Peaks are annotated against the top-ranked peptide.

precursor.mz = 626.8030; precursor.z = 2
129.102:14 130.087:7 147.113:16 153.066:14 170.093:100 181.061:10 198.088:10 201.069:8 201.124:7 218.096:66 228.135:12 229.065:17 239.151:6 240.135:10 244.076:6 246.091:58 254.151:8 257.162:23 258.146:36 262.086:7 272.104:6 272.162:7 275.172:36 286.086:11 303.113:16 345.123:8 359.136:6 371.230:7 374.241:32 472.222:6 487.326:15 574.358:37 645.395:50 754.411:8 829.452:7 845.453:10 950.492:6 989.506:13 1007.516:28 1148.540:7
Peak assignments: {"y1 +K": 147.113, "y2 +Q": 275.172, "y3 +V": 374.241, "y4 +L": 487.326, "y5 +S": 574.358, "y6 +A": 645.395, "y8 +SW(+31.99)": 950.492, "y9 +G": 1007.516, "b2 +NM": 246.091, "b3 +G": 303.113, "y1-H2O": 129.102, "y1-NH3": 130.087, "y2-H2O": 257.162, "y2-NH3": 258.146, "y7-H2O": 845.453, "y9-H2O": 989.506, "b2-NH3": 229.065, "b3-NH3": 286.086, "a2": 218.096, "int SL": 201.124, "int VQ": 228.135, "int ASL-H2O": 254.151, "int ASL": 272.162, "int ASLV": 371.230}
Best candidate: NMGSW(+31.99)ASLVQK
Match confidence: very likely, 90%
Theoretical neutral mass: 1251.5918 Da
Bond coverage: 8 of 10
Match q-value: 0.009
Measured neutral mass: 1251.591 Da
Stretches of unproven order: N1-M2, S4-W5

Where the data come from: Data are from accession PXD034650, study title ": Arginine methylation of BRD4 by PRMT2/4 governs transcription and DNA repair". The sample analysed here came from Homo sapiens. Sample conditions: strain: HEK293T; material: Myc-BRD4 immunoprecipitate gel band; genotype: overexpression of Myc-BRD4. The protein sample was treated with trypsin for digestion. Precursors were fragmented using HCD; instrument: Orbitrap Fusion Lumos.